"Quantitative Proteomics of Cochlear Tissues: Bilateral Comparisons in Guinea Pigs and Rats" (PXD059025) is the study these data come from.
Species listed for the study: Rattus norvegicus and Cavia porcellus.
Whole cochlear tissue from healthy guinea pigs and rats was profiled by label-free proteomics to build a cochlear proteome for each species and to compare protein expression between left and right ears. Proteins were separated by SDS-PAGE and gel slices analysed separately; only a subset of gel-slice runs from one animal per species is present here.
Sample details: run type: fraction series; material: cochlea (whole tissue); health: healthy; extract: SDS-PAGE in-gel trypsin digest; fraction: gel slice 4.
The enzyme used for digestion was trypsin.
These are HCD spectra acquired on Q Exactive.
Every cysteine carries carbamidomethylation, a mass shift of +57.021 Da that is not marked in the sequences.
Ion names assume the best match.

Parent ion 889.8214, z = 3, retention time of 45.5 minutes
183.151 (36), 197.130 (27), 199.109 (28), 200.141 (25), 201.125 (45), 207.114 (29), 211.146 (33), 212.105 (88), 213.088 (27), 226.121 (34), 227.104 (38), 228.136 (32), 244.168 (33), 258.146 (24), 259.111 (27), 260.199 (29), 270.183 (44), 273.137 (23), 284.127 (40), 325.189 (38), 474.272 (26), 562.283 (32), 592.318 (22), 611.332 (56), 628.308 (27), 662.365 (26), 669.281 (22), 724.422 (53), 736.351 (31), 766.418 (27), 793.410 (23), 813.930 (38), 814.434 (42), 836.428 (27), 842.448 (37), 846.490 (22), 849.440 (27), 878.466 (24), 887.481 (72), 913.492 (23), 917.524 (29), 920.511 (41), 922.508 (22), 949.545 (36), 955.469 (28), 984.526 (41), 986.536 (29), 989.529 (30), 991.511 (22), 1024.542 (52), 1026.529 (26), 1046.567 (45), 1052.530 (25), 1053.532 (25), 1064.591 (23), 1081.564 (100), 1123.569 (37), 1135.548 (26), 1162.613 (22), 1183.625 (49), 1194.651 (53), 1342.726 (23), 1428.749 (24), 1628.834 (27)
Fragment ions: y2+ (260.20), y6+ (662.37), y8+ (846.49), y9+ (917.52), y10+ (1046.57), y11+ (1183.63), y11++ (592.32), b9+ (986.54), b2-NH3+ (199.11), b10-NH3+ (1026.53)
Putative IDs:
- SKDDQVTVIGAGVTLHEALAAAEMLK, probability 60%
- anything else, probability 40%